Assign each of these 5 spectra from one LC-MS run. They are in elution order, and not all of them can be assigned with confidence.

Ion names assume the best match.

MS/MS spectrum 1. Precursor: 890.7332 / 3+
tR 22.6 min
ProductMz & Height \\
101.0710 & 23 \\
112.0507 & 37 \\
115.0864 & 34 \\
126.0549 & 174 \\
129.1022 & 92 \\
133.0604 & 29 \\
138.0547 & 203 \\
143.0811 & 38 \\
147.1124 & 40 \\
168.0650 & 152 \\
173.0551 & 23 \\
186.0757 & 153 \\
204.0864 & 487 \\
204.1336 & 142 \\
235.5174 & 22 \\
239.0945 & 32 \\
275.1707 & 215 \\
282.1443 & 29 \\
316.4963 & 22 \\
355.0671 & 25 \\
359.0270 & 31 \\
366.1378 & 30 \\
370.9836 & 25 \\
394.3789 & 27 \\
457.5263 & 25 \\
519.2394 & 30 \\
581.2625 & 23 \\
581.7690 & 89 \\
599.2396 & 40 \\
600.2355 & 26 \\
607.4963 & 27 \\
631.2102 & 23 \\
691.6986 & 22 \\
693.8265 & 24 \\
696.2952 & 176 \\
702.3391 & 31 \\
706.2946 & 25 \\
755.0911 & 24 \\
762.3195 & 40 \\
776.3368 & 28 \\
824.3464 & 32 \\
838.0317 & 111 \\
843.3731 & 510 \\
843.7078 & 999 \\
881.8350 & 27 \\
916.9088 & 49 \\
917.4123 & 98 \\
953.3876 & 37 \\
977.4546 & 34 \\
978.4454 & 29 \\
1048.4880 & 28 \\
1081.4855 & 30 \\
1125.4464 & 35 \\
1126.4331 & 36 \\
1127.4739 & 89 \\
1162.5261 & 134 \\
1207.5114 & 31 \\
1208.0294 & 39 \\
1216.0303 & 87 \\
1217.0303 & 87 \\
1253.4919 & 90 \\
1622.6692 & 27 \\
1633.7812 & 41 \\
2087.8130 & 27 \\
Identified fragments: Imm-Q = 101.0710, a2 = 115.0864, y1-H2O = 129.1022, b2 = 143.0811, y1 = 147.1124, y2 = 204.1336, y3 = 275.1707, y5 = 519.2394, y11^2 = 581.7690, y13-NH3^2 = 693.8265, y13^2 = 702.3391, y7 = 762.3195, y25^3 = 843.3731, y25^3 iso1 = 843.7078, y18^2 = 916.9088, y18^2 iso1 = 917.4123, y9 = 977.4546, y10 = 1048.4880, y11 = 1162.5261, y24-NH3^2 = 1207.5114, y24^2 = 1216.0303
Top hit: AAPPSGNQN[+0.9840]GAEGDQINASKNEEDAGK (confidence 70%) / AAPPSGN[+0.9840]QNGAEGDQINASKNEEDAGK (confidence 10%) / AAPPSGNQ[+0.9840]NGAEGDQINASKNEEDAGK (confidence 5%)
Taxon: Homo sapiens

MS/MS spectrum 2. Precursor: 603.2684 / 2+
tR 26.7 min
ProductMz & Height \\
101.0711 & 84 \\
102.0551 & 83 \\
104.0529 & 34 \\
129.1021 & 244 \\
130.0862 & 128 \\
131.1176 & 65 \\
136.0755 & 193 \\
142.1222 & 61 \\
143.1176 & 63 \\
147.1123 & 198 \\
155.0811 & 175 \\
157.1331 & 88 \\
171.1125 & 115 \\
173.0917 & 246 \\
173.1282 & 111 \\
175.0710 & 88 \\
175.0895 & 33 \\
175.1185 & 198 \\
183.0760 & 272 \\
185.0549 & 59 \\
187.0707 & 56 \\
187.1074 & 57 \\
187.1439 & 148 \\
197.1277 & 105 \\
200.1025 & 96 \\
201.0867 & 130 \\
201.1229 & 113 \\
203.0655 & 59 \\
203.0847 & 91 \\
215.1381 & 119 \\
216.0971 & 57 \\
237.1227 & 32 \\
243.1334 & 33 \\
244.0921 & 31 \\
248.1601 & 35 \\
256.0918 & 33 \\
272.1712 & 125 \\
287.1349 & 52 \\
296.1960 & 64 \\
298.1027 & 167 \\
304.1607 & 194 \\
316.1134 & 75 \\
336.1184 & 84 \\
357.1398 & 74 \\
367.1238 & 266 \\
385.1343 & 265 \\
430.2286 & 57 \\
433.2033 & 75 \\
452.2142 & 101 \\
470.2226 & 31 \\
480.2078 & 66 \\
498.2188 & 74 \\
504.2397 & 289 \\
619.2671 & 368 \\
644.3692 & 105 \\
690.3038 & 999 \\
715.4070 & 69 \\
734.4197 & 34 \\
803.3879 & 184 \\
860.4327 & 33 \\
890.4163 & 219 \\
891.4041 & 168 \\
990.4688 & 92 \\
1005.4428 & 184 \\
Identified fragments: a1 = 102.0551, a2 = 173.0917, internal SL-CO = 173.1282, internal DS-CO = 175.0710, y1 = 175.1185, b2-H2O = 183.0760, internal DS-H2O = 185.0549, internal AD = 187.0707, b2 = 201.0867, internal SL = 201.1229, internal DS = 203.0655, y2-NH3 = 287.1349, b3-H2O = 298.1027, y2 = 304.1607, b3 = 316.1134, b4-H2O = 385.1343, y3 = 433.2033, b5-H2O = 498.2188, y4 = 504.2397, y5 = 619.2671, y6 = 690.3038, y7 = 803.3879, y8 = 890.4163, y9 = 1005.4428
Top hit: EADSLADAEER (confidence 99%)
Mods: none; Theoretical neutral mass: 1204.5208 Da

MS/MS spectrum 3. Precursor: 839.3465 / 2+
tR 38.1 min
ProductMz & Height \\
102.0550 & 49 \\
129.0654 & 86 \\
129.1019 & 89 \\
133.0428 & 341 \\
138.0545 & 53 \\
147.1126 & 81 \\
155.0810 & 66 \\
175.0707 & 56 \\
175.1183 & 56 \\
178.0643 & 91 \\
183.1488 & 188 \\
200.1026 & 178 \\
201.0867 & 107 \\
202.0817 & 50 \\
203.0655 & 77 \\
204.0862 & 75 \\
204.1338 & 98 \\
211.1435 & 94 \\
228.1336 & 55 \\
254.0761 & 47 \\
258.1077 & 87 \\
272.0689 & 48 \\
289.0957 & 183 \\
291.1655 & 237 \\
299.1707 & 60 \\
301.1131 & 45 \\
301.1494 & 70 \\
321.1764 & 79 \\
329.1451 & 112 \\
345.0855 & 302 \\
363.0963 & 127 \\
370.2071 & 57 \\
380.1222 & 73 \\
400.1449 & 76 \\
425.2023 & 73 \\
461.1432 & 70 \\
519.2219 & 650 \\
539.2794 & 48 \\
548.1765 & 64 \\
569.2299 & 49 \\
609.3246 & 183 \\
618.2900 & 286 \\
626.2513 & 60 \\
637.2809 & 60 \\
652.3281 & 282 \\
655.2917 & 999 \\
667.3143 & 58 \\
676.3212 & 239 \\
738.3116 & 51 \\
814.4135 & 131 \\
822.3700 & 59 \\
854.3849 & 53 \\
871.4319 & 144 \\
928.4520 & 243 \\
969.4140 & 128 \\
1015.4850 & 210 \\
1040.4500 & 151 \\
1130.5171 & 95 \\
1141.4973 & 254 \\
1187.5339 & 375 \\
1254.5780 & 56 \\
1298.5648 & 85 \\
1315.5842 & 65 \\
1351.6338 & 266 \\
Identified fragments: Imm-E = 102.0550, Imm-C(cam) = 133.0428, a2 = 175.0707, b2 = 203.0655, b3-H2O = 345.0855, b3 = 363.0963, b5 = 548.1765, y12 = 1130.5171, y13 = 1187.5339, y14-NH3 = 1298.5648
Top hit: DSC[+57.0215]QGDSGGPVVSNGEL (confidence 90%)
Mods: carbamidomethylation on C3; Theoretical neutral mass: 1676.6948 Da; Taxon: Homo sapiens

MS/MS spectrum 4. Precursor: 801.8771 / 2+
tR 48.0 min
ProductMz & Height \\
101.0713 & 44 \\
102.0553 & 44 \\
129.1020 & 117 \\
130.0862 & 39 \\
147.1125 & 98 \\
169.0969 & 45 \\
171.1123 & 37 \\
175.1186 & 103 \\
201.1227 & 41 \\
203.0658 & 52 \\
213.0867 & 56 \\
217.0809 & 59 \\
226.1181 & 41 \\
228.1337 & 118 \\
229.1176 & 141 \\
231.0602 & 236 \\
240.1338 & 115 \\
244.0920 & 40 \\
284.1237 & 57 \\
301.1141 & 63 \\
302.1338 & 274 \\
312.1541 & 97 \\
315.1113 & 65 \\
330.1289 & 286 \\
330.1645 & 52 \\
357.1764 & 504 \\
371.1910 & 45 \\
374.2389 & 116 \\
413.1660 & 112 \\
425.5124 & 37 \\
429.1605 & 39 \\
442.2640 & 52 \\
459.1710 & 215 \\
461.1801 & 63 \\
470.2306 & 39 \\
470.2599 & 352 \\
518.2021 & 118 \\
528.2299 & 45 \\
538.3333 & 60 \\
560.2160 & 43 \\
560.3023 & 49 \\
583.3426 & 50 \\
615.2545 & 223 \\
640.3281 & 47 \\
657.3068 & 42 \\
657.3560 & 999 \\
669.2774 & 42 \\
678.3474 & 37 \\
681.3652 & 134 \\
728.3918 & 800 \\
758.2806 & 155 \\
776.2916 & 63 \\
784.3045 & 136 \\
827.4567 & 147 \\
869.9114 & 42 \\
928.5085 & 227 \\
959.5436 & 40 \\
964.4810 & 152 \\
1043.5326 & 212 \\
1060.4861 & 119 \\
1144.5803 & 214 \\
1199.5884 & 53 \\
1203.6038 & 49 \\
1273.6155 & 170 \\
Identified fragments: Imm-E = 102.0553, y1-H2O = 129.1020, y1-NH3 = 130.0862, y1 = 147.1125, internal AP = 169.0969, internal VA = 171.1123, internal TV = 201.1227, a2 = 203.0658, internal TD = 217.0809, internal APG = 226.1181, internal NL = 228.1337, internal VE = 229.1176, b2 = 231.0602, internal EN = 244.0920, internal PGE = 284.1237, internal GEN = 301.1141, a3 = 302.1338, internal VET-H2O = 312.1541, b3 = 330.1289, internal VET = 330.1645, internal ENL = 357.1764, y3 = 374.2389, b4 = 459.1710, b5 = 560.2160, y5 = 560.3023, y6-NH3 = 640.3281, y6 = 657.3560, y7 = 728.3918, b7-H2O = 758.2806, b7 = 776.2916, y8 = 827.4567, y9 = 928.5085, y10 = 1043.5326, y11 = 1144.5803, y12 = 1273.6155
Top hit: DDVETDTVAPGENLK (confidence 99%)
Mods: none; Theoretical neutral mass: 1601.7421 Da; Taxon: Homo sapiens

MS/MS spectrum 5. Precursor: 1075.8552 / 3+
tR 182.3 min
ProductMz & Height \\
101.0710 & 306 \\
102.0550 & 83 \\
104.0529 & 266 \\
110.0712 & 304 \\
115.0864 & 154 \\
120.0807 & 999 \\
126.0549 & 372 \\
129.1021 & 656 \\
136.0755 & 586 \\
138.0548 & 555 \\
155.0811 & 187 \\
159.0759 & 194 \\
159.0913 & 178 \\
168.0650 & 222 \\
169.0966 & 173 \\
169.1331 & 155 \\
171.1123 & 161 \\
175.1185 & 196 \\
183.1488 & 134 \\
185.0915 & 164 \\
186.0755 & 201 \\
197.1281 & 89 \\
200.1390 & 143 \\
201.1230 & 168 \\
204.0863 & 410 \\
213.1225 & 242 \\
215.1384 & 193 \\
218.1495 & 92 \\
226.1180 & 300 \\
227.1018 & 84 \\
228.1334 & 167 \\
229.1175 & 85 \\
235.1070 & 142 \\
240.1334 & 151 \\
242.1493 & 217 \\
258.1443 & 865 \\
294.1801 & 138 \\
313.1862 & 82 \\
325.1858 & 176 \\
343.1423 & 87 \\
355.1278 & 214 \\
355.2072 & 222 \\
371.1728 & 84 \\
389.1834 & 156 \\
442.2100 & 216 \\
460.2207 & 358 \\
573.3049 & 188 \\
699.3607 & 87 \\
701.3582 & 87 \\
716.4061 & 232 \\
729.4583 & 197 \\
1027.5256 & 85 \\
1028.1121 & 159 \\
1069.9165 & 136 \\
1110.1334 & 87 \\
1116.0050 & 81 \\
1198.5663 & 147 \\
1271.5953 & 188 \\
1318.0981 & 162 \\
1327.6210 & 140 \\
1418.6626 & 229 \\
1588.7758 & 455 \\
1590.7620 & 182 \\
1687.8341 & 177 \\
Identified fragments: Imm-Q = 101.0710, Imm-E = 102.0550, Imm-M = 104.0529, Imm-H = 110.0712, Imm-F = 120.0807, y1-H2O = 129.1021, Imm-Y = 136.0755, b2 = 159.0759, internal AV = 171.1123, y2-H2O = 200.1390, y2-NH3 = 201.1230, y2 = 218.1495, internal NL = 228.1334, internal AY = 235.1070, b3-H2O = 240.1334, internal LQ = 242.1493, b3 = 258.1443, internal ALQ = 313.1862, y3 = 355.2072, b4-H2O = 371.1728, b4 = 389.1834, b5-H2O = 442.2100, b5 = 460.2207, b6 = 573.3049, y6 = 699.3607, b7 = 701.3582, y9 = 1027.5256, y11 = 1271.5953, y23-NH3^2 = 1318.0981, y12 = 1418.6626, y14 = 1588.7758, y15 = 1687.8341
Top hit: SAVMALQEAC[+57.0215]EAYLVGLFEDTNLC[+57.0215]AIHAK as its M+1 isotope (confidence 90%)
Mods: carbamidomethylation on C10 and carbamidomethylation on C24; Theoretical neutral mass: 3223.5352 Da; Taxon: Homo sapiens

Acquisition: Species: Homo sapiens. Experimental condition: method: strong cation exchange fractionation; extract: strong cation exchange peptide fraction; fraction: SCX fraction 2. The data were collected using HCD fragmentation.